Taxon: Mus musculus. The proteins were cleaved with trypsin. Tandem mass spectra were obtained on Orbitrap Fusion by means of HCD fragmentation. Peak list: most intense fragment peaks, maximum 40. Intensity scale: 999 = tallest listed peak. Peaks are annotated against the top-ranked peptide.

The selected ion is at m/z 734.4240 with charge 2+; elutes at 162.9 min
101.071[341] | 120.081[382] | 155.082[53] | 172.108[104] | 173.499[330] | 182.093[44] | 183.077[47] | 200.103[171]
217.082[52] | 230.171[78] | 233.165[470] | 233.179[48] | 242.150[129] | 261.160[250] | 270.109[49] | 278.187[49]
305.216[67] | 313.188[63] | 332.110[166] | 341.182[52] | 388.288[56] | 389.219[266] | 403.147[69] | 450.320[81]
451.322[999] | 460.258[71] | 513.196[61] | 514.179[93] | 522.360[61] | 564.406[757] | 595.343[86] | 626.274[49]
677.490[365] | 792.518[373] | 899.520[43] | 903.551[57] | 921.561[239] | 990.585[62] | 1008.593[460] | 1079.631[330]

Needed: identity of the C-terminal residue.
Lysine (K)

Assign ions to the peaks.
m/z 451.322: y_1
m/z 564.406: y_2
m/z 233.165: a_2
m/z 1008.593: y_6
m/z 120.081: F immonium
m/z 792.518: y_4
m/z 677.490: y_3
m/z 101.071: Q immonium
m/z 1079.631: y_7
m/z 389.219: b_3
m/z 261.160: b_2
m/z 921.561: y_5
m/z 200.103: int(QA)
m/z 332.110: int(SED)
m/z 242.150: int(LQ)
m/z 172.108: int(QA-CO)
m/z 595.343: y_8-H2O++
m/z 460.258: b_4
m/z 403.147: int(ASED)
m/z 305.216: tag ion
m/z 313.188: int(LQA)
m/z 990.585: y_6-H2O
m/z 903.551: y_5-H2O
m/z 217.082: int(SE)

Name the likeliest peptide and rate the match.
FLQASEDLLK[+304.2071]
Certainty: near certain, 99%